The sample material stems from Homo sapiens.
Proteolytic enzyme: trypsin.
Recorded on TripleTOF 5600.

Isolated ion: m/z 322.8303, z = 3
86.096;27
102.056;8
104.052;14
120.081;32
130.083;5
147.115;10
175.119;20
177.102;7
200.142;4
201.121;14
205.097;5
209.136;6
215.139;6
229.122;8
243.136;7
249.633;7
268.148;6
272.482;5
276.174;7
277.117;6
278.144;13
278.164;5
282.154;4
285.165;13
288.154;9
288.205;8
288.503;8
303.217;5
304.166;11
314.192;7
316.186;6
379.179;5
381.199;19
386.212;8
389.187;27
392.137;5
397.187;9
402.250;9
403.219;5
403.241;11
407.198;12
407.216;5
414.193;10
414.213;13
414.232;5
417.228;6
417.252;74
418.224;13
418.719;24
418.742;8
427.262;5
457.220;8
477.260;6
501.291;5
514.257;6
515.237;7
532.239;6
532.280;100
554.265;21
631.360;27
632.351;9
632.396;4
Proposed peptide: MGFVDNKR
Confidence: very high
Other contenders: -
Modifications: none
Elemental formula: C41H67N13O12S
Theoretical neutral mass: 965.4753 Da
Precursor mass error: -6.4 ppm
Share of listed intensity explained: 44%
Cleavages seen: 6 of 7
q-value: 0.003
From protein: Dipeptidyl peptidase 4 (DPP4, P27487)
Residues: 616-623
Protein's organism: Homo sapiens
Precursor neutral mass: 965.469 Da
Order not shown by the fragments: G2-F3
Assignments:
| m/z | ion |
|---|---|
| 104.052 | M immonium |
| 120.081 | F immonium |
| 175.119 | y1 |
| 177.102 | internal-GF-28 |
| 205.097 | internal-GF |
| 209.136 | y3^2 |
| 303.217 | y2 |
| 304.166 | internal-GFV |
| 316.186 | y5^2 |
| 381.199 | y6-17^2 |
| 417.252 | y3 |
| 418.224 | y7^2 |
| 532.280 | y4 |
| 631.360 | y5 |